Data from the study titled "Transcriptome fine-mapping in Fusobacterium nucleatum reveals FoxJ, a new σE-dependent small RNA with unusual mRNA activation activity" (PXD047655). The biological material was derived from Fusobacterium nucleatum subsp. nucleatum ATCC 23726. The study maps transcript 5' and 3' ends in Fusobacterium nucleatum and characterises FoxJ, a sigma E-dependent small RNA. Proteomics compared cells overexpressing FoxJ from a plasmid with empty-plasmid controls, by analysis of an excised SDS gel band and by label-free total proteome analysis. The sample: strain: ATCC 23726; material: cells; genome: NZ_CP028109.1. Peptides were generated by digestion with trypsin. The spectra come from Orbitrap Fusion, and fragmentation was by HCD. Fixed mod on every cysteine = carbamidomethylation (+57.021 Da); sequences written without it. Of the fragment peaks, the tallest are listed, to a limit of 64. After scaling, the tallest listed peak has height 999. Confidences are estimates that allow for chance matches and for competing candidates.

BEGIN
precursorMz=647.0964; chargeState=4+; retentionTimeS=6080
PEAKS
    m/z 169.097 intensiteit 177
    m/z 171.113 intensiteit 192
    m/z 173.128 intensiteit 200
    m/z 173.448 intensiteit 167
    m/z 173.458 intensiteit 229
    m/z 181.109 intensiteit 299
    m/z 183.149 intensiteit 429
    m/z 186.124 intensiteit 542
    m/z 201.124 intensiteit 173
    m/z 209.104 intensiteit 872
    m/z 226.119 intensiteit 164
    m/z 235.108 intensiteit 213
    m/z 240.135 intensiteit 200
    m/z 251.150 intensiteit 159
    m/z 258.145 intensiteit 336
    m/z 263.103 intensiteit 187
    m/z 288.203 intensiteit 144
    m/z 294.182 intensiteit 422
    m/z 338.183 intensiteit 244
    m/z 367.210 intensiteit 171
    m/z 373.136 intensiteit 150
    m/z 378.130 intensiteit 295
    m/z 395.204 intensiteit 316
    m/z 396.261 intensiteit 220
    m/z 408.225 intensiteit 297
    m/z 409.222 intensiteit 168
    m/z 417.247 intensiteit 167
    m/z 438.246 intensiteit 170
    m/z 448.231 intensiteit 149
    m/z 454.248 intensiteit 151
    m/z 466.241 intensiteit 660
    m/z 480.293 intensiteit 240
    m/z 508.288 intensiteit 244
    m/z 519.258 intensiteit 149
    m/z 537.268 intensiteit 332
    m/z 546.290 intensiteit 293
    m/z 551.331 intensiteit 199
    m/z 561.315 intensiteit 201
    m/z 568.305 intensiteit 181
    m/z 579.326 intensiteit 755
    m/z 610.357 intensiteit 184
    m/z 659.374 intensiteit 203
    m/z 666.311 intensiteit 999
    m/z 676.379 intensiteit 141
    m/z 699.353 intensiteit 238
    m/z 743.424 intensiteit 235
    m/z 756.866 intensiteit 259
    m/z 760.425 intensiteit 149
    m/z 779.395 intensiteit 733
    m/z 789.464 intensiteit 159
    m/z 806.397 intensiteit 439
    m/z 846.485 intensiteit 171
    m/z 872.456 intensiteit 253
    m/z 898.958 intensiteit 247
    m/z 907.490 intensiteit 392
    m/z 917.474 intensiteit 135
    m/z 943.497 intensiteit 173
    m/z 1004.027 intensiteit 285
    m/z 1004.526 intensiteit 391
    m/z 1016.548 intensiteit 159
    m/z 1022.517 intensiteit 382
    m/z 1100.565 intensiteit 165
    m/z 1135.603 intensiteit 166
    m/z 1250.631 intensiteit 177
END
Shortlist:
1) LGSIHAPIGKVDFDLDKIEENFK [confident]
Modifications: none
Elemental formula: C118H185N29O36
Theoretical neutral mass: 2584.3537 Da
Precursor mass error: +1.1 ppm
Explained intensity: 78%
Bond coverage: 19 of 22
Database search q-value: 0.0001
Protein: Large ribosomal subunit protein uL1 (rplA, Q8RHI3)
Position in protein: 169-191
Taxon: Fusobacterium nucleatum
Annotation:
- AP internal, 169.097
- b2, 171.113
- SI-28 internal, 173.128
- HA-28 internal, 181.109
- GK internal, 186.124
- SI internal, 201.124
- HA internal, 209.104
- DF-28 internal, 235.108
- b3-18, 240.135
- IH internal, 251.150
- b3, 258.145
- DF internal, 263.103
- y2, 294.182
- SIH internal, 338.183
- EEN internal, 373.136
- DFD internal, 378.130
- GSIH internal, 395.204
- PIGK internal, 396.261
- y3, 408.225
- SIHA internal, 409.222
- y7^2, 454.248
- a5, 480.293
- b5, 508.288
- y4-18, 519.258
- y4, 537.268
- a6, 551.331
- b6-18, 561.315
- y9^2, 568.305
- b6, 579.326
- PIGKVD internal, 610.357
- b13-18^2, 659.374
- y5, 666.311
- b7, 676.379
- y11^2, 699.353
- y12^2, 756.866
- y6, 779.395
- b8, 789.464
- y13^2, 806.397
- b9, 846.485
- y15^2, 898.958
- y7, 907.490
- y17^2, 1004.027
- y17^2 isotope, 1004.526
- b19-17^2, 1016.548
- y8, 1022.517
- y9, 1135.603
- y10, 1250.631